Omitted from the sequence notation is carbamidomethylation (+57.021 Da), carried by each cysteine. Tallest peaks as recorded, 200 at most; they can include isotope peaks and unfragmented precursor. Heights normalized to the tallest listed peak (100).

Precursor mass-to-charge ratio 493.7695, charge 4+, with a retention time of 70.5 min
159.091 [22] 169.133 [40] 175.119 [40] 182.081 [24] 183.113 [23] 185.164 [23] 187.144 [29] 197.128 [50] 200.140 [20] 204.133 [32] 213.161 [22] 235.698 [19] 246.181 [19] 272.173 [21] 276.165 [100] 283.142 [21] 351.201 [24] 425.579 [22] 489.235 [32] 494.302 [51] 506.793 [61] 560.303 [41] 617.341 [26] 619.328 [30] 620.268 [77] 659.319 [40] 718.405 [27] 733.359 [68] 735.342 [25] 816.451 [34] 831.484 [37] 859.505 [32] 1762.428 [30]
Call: KSESGMIINPVTVKPDTR
Posterior probability: 0.90
Next best: none in contention
Molecular formula: C84H146N24O28S; Monoisotopic mass: 1971.0459 Da; From protein: Inosine-5'-monophosphate dehydrogenase (guaB, O67820); Position in protein: 91-108; Species: Aquifex aeolicus; Observed mass: 1971.049 Da; Residues the ladder does not order: K1-G5, I8-N9, P10-V11, T12-D16
Marked peaks: 175.119 y1, 276.165 y2, 489.235 b5, 506.793 y9 2+, 620.268 b6, 733.359 b7, 816.451 y7

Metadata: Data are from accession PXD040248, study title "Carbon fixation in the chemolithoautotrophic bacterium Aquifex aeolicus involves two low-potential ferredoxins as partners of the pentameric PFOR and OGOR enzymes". Organism of origin: Aquifex aeolicus. The sample: strain: VF5; material: cells; medium: SME mineral medium with H2/CO2 and thiosulfate; time: late exponential phase; extract: soluble fraction. Protease: trypsin. The mass spectrometer used was Q Exactive, with HCD as the fragmentation method.